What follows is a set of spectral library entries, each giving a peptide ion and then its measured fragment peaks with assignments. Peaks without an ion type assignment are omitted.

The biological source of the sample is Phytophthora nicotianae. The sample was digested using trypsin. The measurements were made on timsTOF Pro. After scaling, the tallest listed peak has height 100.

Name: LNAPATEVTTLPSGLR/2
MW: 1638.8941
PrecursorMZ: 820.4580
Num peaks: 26
299.17 3 b3
396.23 1 b4
467.26 2 b5
498.26 2 PATEV internal
529.31 23 y5
568.31 3 b6
642.39 6 y6
680.33 3 b7-NH3
743.44 11 y7
796.43 8 b8
811.45 5 precursor-H2O++
844.49 27 y8
879.46 2 b9-H2O
897.47 4 b9
943.57 17 y9
981.47 2 b10-NH3
998.50 1 b10
1072.60 7 y10
1093.59 4 b11-H2O
1111.60 5 b11
1173.66 5 y11
1244.69 3 y12
1323.72 8 y13-H2O
1341.74 100 y13
1412.78 41 y14
1639.91 85 precursor
Assignment confidence: very high

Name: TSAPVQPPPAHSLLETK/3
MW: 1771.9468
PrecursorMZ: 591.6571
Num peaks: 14
566.30 2 b6-H2O
585.66 4 precursor-H2O+++
586.32 3 y11-H2O++
690.41 1 y6
1092.62 4 y10
1189.68 33 y11
1299.71 10 y12-H2O
1300.69 1 y12-NH3
1317.73 7 y12
1416.78 2 y13
1513.84 100 y14
1584.88 45 y15
1671.91 3 y16
1772.96 56 precursor
Assignment confidence: very high

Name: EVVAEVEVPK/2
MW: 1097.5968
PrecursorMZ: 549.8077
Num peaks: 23
201.12 6 a2
229.12 3 b2
244.16 8 y2
300.16 2 VAE internal
310.17 4 b3-H2O
328.19 4 b3
343.23 4 y3
381.21 5 b4-H2O
399.22 5 b4
429.20 9 AEVE internal
457.23 2 EVEV internal
472.28 5 y4
510.26 9 b5-H2O
528.27 20 b5
571.35 20 y5
599.34 2 a6
609.32 3 b6-H2O
627.34 13 b6
682.38 9 y6-H2O
700.39 50 y6
753.41 2 y7-H2O
771.43 100 y7
870.50 75 y8
Assignment confidence: very high